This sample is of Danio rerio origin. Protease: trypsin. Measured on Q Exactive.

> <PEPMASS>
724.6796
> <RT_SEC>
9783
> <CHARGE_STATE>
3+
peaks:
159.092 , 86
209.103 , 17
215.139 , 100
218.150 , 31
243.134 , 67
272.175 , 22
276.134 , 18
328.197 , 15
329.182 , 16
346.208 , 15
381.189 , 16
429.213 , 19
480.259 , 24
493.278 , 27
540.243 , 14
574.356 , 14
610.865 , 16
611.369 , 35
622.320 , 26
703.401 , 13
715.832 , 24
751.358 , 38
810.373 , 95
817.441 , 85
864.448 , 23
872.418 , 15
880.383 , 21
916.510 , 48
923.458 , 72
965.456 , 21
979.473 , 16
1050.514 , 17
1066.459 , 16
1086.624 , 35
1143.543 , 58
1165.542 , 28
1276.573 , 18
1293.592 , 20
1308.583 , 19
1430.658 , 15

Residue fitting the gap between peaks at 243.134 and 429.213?
Gap of 186.079 observed, consistent with residue mass 186.079 for tryptophan (W).

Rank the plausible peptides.
IEWLEAHQDADLEEFQAK, high, 99%

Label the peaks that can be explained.
215.139 is a2; 159.092 is immonium W; 243.134 is b2; 751.358 is y6; 218.150 is y2; 1165.542 is y10; 493.278 is y4; 622.320 is y5; 715.832 is y12²⁺; 864.448 is y7; 965.456 is y16²⁺; 1293.592 is y11; 1308.583 is b11; 429.213 is b3; 1276.573 is y11-NH3; 276.134 is int. FQ; 209.103 is int. AH; 1050.514 is y9; 329.182 is y3-NH3; 979.473 is y8; 346.208 is y3; 872.418 is y15²⁺; 328.197 is y3-H2O; 1430.658 is y12
Another precursor seems to contribute: VGSHVTGGDIYGLVNENSLIK (3+), giving 381.189 is b4; 480.259 is b5; 574.356 is y5; 703.401 is y6; 810.373 is b9; 817.441 is y7; 916.510 is y8; 923.458 is b10; 1086.624 is y10; 1143.543 is b12